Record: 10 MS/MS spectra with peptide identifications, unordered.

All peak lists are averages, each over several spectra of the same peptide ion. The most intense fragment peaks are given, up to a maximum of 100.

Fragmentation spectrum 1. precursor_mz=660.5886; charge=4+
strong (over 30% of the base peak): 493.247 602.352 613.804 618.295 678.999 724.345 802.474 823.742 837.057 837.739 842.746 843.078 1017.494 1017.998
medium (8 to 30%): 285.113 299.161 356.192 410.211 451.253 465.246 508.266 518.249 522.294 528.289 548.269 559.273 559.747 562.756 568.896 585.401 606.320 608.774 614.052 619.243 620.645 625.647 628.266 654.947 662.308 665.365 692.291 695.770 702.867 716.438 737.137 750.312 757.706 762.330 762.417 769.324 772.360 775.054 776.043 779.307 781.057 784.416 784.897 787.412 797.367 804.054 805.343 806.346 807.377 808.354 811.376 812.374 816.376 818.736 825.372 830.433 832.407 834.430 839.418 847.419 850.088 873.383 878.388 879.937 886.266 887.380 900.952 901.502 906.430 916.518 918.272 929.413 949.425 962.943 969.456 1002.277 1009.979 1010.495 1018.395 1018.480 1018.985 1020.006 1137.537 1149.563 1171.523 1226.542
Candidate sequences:
1. LGQAVHPNEQYYSVHNSLTNVIR (prob. 90%)
Peak annotations: 843.078: y22+++ isotope, 1017.998: y17++ isotope, 842.746: y22+++, 802.474: y7, 724.345: y18+++, 823.742: y21+++, 602.352: y5, 1017.494: y17++, 847.419: y14++, 929.413: b9-NH3, 781.057: y20+++, 1010.495: b18-H2O++, 962.943: b17++, 356.192: internal-GQAV, 451.253: b5-H2O, 784.897: b14-H2O++, 692.291: b12-NH3++, 916.518: y8, 299.161: b3, 606.320: b6

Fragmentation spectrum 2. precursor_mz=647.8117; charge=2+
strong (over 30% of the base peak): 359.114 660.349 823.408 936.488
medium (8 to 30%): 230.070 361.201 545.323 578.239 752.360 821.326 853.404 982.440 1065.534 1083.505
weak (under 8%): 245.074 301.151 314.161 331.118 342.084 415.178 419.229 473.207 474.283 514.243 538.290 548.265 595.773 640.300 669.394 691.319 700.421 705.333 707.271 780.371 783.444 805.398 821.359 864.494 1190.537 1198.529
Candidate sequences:
1. NDEIYDAIDVK (prob. 99%)
Peak annotations: 823.408: y7, 660.349: y6, 936.488: y8, 359.114: b3, 545.323: y5, 1065.534: y9, 230.070: b2, 361.201: y3, 821.326: b7, 331.118: a3, 474.283: y4, 245.074: internal-DE, 342.084: b3-NH3, 805.398: y7-H2O, 415.178: internal-DAID

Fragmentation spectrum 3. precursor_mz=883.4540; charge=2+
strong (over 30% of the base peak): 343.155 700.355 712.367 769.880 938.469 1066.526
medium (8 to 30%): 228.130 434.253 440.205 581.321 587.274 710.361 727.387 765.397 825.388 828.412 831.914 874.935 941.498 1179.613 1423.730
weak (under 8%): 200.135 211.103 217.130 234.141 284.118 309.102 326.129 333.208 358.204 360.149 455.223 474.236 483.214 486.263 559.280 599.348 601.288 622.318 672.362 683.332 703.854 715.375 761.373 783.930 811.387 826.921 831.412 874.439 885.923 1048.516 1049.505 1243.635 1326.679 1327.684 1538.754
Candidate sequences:
1. NLDPFLQLDEFTVSK (prob. 99%)
Peak annotations: 712.367: y12++, 1066.526: y9, 769.880: y13++, 938.469: y8, 700.355: b6, 343.155: b3, 825.388: y7, 1423.730: y12, 228.130: b2, 828.412: b7, 1179.613: y10, 587.274: b5, 710.361: y6, 941.498: b8, 434.253: y4, 581.321: y5, 440.205: b4, 874.935: precursor-NH3++, 486.263: internal-PFLQ, 326.129: b3-NH3, 358.204: internal-PFL, 1538.754: y13, 360.149: internal-DPF, 200.135: a2, 874.439: precursor-H2O++, 703.854: y12-NH3++, 211.103: b2-NH3, 683.332: b6-NH3, 1049.505: y9-NH3, 559.280: a5, 672.362: a6, 1327.684: y11 isotope, 234.141: y2, 599.348: internal-PFLQL, 333.208: y3, 1048.516: y9-H2O, 1326.679: y11, 811.387: b7-NH3, 761.373: y13-NH3++

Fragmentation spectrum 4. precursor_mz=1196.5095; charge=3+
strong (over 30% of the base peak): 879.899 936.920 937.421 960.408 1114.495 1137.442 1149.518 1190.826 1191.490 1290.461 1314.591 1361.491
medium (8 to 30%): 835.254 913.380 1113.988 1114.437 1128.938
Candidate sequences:
1. MGHVYGSDLPGSLPEFANPQEAPTEQDDDDNQN (prob. 90%)
Peak annotations: 960.408: b9, 937.421: b18++ isotope, 1114.495: b11, 1190.826: precursor-NH3+++, 936.920: b18++, 1314.591: b13, 1149.518: b22++, 879.899: b17++, 1290.461: y11, 1361.491: y12, 1113.988: b21++, 835.254: y7

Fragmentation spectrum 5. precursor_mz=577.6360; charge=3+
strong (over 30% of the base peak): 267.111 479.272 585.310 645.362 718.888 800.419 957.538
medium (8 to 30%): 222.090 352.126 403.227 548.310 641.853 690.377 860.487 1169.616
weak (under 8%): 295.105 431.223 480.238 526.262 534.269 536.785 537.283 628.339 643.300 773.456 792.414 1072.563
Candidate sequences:
1. MYGPIPDPSKPPLYR (prob. 99%)
Peak annotations: 718.888: y13++, 585.310: y10++, 645.362: y5, 957.538: y8, 267.111: a2, 800.419: y14++, 479.272: y8++, 1169.616: y10, 690.377: y12++, 548.310: y4, 641.853: y11++, 860.487: y7, 352.126: b3, 295.105: b2, 773.456: y6, 537.283: y9++ isotope, 536.785: y9++, 1072.563: y9, 628.339: y5-NH3, 431.223: internal-YGPI

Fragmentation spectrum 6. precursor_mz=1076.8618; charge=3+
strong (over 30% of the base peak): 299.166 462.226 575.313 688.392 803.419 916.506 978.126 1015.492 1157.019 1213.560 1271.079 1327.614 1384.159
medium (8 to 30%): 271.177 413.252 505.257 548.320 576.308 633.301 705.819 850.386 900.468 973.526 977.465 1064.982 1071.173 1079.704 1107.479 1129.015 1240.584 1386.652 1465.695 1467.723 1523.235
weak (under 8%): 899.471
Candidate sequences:
1. NALYLIDIGQNDLSAAFGSGAPYDDVVHHR (prob. 90%)
Peak annotations: 575.313: b5, 1157.019: y22++, 803.419: b7, 1271.079: y24++, 299.166: b3, 916.506: b8, 462.226: b4, 688.392: b6, 1327.614: y25++, 1384.159: y26++, 1213.560: y23++, 576.308: b5 isotope, 1071.173: precursor-NH3+++, 977.465: y27+++, 271.177: a3, 1465.695: y27++, 633.301: y11++, 973.526: b9, 505.257: internal-YLID, 899.471: b8-NH3

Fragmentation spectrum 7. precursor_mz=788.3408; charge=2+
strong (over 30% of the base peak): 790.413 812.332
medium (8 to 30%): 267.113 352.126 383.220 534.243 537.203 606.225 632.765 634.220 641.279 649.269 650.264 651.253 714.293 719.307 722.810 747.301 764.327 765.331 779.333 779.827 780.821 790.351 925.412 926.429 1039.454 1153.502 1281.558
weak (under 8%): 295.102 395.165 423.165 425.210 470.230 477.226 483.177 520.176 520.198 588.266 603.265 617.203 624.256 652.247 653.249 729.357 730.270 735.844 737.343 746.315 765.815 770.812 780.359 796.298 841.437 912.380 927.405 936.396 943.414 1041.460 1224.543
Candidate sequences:
1. MYGANNIYDGNSEK (prob. 99%)
Peak annotations: 812.332: y7, 926.429: y8 isotope, 1281.558: y12, 925.412: y8, 649.269: y6, 267.113: a2, 722.810: y13++, 1039.454: y9, 534.243: y5, 1153.502: y10, 352.126: b3, 537.203: b5, 779.827: precursor-NH3++, 634.220: b6-NH3, 650.264: y6 isotope, 714.293: y13-NH3++, 641.279: y12++, 747.301: b7-NH3, 779.333: precursor-H2O++, 764.327: b7, 632.765: y12-NH3++, 651.253: b6, 746.315: b7-H2O, 520.176: b5-NH3, 477.226: y4, 1224.543: y11, 652.247: b6 isotope, 423.165: b4, 927.405: b8, 395.165: a4, 295.102: b2

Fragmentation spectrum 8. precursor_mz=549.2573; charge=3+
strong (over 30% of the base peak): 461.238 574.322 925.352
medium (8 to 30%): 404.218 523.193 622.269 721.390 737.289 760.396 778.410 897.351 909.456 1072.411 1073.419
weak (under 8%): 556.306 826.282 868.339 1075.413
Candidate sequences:
1. PHC[Carbamidomethyl]QVDMGFLGTAGR (prob. 98%)
Peak annotations: 461.238: y5, 574.322: y6, 925.352: b8, 737.289: b6, 778.410: y8, 721.390: y7, 622.269: b5, 1073.419: b9 isotope, 1072.411: b9, 523.193: b4, 909.456: y9, 404.218: y4, 897.351: a8, 760.396: y8-H2O, 868.339: b7, 556.306: y6-H2O

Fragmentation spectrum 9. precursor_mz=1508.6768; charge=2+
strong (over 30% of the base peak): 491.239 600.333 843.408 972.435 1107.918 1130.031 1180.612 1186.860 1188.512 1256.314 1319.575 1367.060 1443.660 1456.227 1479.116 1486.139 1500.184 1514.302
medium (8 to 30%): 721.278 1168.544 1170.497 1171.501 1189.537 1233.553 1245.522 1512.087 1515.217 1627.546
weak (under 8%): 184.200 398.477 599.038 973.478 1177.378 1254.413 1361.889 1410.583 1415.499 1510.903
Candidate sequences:
1. LGLSIDEDEPVEAEAEMPQLEDDAGESK (prob. 90%)
Peak annotations: 1367.060: y25++, 1188.512: y11, 491.239: y5, 1500.184: precursor-NH3++, 972.435: b9, 843.408: b8, 1319.575: y12, 1171.501: y11-NH3, 721.278: y7, 1168.544: b11, 1170.497: y11-H2O

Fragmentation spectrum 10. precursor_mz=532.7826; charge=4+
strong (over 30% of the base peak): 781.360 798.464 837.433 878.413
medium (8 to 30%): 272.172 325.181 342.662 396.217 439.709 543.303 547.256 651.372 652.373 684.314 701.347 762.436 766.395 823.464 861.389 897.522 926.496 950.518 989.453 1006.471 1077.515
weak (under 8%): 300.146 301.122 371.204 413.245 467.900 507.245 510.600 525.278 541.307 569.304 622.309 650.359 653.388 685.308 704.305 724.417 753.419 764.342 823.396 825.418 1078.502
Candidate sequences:
1. LWAIDKPNIAQPPHGWER (prob. 99%)
Peak annotations: 878.413: y7, 781.360: y6, 684.314: y5, 1077.515: y9, 439.709: y7++, 1006.471: y8, 701.347: y12++, 547.256: y4, 272.172: a2, 325.181: internal-PNI, 861.389: y7-NH3, 342.662: y5++, 396.217: internal-PNIA, 989.453: y8-NH3, 1078.502: y9 isotope, 685.308: y5 isotope, 467.900: y12+++, 371.204: b3, 764.342: y6-NH3, 510.600: y13+++, 704.305: internal-PPHGWE

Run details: Organism of origin: Zea mays. Fragmentation was done with CID.